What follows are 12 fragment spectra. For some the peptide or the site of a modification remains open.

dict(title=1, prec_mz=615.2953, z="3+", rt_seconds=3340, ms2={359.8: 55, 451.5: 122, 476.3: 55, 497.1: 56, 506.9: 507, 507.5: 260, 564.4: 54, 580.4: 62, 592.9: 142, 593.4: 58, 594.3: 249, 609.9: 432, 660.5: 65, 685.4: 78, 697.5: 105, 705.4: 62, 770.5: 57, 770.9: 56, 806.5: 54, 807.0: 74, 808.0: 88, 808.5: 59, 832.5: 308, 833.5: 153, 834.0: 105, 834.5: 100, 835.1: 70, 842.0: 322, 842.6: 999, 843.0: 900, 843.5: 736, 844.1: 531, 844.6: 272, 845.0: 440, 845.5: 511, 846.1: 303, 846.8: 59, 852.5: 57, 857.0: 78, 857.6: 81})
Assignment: no peptide assigned
Observed mass: 1842.864 Da

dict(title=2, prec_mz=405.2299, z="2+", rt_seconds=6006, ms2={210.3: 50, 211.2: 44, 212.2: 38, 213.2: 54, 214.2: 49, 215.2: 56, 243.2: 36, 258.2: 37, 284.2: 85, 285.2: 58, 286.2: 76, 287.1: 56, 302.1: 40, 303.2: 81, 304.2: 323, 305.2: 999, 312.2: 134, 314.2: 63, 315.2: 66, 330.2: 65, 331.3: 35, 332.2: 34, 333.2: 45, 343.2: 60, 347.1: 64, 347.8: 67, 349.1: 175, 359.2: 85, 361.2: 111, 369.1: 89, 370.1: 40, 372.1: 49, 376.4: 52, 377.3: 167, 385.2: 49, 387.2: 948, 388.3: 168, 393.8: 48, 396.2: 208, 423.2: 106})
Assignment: unassigned
Observed mass: 808.445 Da

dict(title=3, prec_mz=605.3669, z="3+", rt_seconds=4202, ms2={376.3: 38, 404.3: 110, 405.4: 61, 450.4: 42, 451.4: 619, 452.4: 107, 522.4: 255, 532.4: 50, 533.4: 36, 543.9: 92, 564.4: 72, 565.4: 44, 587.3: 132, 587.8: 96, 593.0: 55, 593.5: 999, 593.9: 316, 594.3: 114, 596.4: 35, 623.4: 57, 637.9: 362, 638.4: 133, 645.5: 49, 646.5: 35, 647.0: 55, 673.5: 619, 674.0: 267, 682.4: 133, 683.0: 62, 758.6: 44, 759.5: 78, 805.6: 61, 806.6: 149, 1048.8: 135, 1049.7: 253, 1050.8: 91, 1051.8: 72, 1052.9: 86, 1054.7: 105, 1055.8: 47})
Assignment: (+304.21)-VIQIATSSSTAK(+304.21)
Conf.: 0.85
Alternatives: n/a
PTMs: a TMTpro tag on the N-terminus and a TMTpro tag on K12
Source protein: ATP-dependent RNA helicase DHX30 (DHX30, Q7L2E3)
Observed mass: 1813.079 Da
Peak identities:
mz,ion
376.3,a1
404.3,b1
451.4,y1
452.4,y1 M+1
522.4,y2
543.9,b8-18^2+
587.3,b9-18^2+
596.4,b9^2+
623.4,y3
637.9,b10-18^2+
645.5,b3
647.0,b10^2+
673.5,b11-18^2+
682.4,b11^2+
758.6,b4

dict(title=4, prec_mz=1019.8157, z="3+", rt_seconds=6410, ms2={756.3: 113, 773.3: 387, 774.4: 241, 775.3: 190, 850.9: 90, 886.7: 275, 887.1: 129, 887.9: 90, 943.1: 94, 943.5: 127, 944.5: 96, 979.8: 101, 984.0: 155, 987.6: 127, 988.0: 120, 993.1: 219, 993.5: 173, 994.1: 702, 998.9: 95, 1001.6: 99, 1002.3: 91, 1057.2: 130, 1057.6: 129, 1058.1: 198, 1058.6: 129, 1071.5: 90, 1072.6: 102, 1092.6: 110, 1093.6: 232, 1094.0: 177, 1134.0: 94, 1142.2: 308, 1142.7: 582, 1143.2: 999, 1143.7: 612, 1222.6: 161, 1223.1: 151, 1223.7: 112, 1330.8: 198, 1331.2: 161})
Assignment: none found
Observed mass: 3056.425 Da

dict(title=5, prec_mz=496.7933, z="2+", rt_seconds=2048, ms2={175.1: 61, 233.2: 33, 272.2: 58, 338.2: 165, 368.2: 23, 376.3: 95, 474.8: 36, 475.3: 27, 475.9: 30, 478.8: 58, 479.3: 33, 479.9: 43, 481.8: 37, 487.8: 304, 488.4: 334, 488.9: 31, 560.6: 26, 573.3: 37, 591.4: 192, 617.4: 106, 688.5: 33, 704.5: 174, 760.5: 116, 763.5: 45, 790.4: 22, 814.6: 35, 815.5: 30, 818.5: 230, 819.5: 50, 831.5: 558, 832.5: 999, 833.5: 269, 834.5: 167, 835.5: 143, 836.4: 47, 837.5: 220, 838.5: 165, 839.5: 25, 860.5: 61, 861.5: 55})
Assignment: (+304.21)-AGSALNR
Conf.: 0.80
Alternatives: n/a
Observed mass: 991.572 Da
Peak identities:
mz,ion
175.1,y1
272.2,y2-17
376.3,b1
487.8,p-18^2+
573.3,b4-18
591.4,b4
617.4,y6
704.5,b5
818.5,b6
819.5,b6 M+1

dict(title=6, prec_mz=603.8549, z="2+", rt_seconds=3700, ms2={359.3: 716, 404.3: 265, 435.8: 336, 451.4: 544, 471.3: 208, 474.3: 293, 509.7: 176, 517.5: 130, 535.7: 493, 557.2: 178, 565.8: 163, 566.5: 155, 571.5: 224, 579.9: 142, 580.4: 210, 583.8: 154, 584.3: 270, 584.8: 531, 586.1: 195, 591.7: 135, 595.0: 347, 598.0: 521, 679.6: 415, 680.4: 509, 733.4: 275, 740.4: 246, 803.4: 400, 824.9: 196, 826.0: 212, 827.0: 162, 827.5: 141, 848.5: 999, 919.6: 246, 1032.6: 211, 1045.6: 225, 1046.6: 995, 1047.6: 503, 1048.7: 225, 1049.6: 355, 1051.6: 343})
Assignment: (+304.21)-VLSEDAIR
Conf.: 0.80
Alternatives: n/a
Observed mass: 1205.695 Da
Peak identities:
mz,ion
359.3,y3
404.3,b1
474.3,y4
517.5,b2
595.0,p-18^2+
733.4,b4
803.4,y7
848.5,b5
919.6,b6
1032.6,b7

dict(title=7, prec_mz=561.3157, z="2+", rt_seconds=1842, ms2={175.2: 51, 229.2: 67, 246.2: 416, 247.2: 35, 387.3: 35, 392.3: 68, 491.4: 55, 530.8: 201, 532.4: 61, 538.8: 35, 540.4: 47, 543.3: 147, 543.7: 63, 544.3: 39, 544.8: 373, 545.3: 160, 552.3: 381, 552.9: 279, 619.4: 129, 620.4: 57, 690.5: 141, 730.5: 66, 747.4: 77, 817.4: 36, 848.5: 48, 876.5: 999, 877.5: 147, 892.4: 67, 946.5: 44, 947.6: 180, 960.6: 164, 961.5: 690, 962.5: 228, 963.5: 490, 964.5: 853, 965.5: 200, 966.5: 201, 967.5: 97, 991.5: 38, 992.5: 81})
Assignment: (+304.21)-SVQAGEAR
Conf.: 0.90
Alternatives: n/a
PTMs: a TMTpro tag on the N-terminus
Source protein: Glycogenin-2 (GYG2, O15488)
Observed mass: 1120.617 Da
Peak identities:
mz,ion
175.2,y1
229.2,y2-17
246.2,y2
392.3,b1
491.4,b2
552.3,p-18^2+
619.4,b3
620.4,b3 M+1
690.5,b4
747.4,b5
848.5,a6
876.5,b6
877.5,b6 M+1
947.6,b7

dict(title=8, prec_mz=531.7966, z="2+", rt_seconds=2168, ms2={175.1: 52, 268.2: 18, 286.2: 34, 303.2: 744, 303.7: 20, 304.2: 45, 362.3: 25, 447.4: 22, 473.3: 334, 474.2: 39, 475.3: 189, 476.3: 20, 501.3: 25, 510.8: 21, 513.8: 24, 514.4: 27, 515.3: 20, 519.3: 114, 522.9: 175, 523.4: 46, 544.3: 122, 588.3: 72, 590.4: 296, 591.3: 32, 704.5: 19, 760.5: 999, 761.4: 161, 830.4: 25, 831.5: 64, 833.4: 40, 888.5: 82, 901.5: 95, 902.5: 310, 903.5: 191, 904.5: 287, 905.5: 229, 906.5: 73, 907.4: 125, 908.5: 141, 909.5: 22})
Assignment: (+304.21)-VSPGDQR
Conf.: 0.35
Alternatives: n/a
Observed mass: 1061.579 Da
Peak identities:
mz,ion
175.1,y1
286.2,y2-17
303.2,y2
473.3,b2-18
474.2,b2-18 M+1
475.3,y4
476.3,y4 M+1
522.9,p-18^2+
588.3,b3
760.5,b5
761.4,b5 M+1
888.5,b6

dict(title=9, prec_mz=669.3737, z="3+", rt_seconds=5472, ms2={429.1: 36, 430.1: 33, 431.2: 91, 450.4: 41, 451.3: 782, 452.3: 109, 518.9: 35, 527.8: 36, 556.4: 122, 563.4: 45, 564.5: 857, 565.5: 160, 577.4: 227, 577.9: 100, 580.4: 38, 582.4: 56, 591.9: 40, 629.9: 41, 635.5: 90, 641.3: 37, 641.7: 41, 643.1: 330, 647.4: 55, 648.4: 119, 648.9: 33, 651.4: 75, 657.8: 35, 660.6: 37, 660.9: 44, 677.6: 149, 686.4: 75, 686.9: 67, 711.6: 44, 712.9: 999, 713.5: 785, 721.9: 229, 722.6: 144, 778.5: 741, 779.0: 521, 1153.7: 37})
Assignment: (+304.21)-ETFIDSGVMSAIK(+304.21)
Conf.: 0.90
Alternatives: n/a
PTMs: a TMTpro tag on the N-terminus and a TMTpro tag on K13
Source protein: Protein IWS1 homolog (IWS1, Q96ST2)
Observed mass: 2005.099 Da
Peak identities:
mz,ion
451.3,y1
452.3,y1 M+1
518.9,b7-18^2+
527.8,b7^2+
564.5,y2
565.5,y2 M+1
577.4,b8^2+
635.5,y3
643.1,b9^2+
677.6,b10-18^2+
686.4,b10^2+
712.9,b11-18^2+
721.9,b11^2+
722.6,y4
778.5,b12^2+
1153.7,b8

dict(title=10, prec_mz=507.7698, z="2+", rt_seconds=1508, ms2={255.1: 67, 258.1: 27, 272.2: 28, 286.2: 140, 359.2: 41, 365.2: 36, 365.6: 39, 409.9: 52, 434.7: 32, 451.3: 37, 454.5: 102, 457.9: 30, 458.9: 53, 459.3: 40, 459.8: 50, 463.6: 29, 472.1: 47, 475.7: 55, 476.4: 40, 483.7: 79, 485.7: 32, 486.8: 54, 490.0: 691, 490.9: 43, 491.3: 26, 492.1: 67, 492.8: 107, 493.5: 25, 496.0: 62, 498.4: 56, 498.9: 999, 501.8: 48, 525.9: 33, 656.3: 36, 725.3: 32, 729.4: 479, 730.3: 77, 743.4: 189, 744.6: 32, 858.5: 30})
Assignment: (+42.01)-SRPSSVSPR
Conf.: 0.35
Alternatives: n/a
Observed mass: 1013.525 Da
Peak identities:
mz,ion
255.1,y2-17
258.1,a2
272.2,y2
286.2,b2
359.2,y3
498.9,p-18^2+
656.3,b6
729.4,y7
730.3,y7 M+1
743.4,b7
744.6,b7 M+1

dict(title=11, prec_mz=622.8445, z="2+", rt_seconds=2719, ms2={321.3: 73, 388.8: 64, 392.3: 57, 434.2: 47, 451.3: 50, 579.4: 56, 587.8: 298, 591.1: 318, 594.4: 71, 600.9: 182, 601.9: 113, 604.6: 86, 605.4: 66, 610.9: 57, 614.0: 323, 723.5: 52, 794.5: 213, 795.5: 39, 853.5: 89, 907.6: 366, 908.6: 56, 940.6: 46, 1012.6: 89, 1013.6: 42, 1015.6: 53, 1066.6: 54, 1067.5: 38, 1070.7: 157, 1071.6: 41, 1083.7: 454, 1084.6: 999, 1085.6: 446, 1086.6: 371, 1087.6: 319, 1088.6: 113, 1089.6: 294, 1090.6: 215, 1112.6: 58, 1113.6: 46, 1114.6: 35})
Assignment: (+304.21)-STETALYR
Conf.: 0.70
Alternatives: n/a
Observed mass: 1243.674 Da
Peak identities:
mz,ion
321.3,y2-17
392.3,b1
434.2,y3-17
451.3,y3
594.4,a3
614.0,p-18^2+
723.5,b4
794.5,b5
795.5,b5 M+1
853.5,y7
907.6,b6
908.6,b6 M+1
1070.7,b7
1071.6,b7 M+1

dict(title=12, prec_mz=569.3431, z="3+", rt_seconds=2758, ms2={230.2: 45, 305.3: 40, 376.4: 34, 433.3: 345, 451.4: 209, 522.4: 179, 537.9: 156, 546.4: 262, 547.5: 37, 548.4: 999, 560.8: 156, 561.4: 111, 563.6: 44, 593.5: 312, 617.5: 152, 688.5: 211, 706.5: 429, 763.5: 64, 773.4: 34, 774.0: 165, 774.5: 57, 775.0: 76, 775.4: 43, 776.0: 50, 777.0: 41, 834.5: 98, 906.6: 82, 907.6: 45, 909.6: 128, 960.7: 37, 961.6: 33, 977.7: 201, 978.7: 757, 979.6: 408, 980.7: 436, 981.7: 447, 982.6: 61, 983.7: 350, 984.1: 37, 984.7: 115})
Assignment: (+304.21)-ENNLNRLPK(+304.21)
Conf.: 0.40
Alternatives: n/a
Observed mass: 1705.007 Da
Peak identities:
mz,ion
433.3,y1-18
451.4,y1
548.4,y2 or b2
563.6,p-18^3+

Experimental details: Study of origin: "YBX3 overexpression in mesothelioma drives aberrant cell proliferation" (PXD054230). The origin of the sample is Homo sapiens. Sample conditions: material: cultured cells; extract: OOPS interface (RNA-bound proteins); mixed conditions: mesothelioma patient-derived cell lines 7T, 8T, 13T and healthy primary control cells. Proteolysis: trypsin. The measurements used Orbitrap Fusion Lumos as the mass spectrometer and CID for fragmentation. MS2 resolution: low (0.5 m/z tolerance).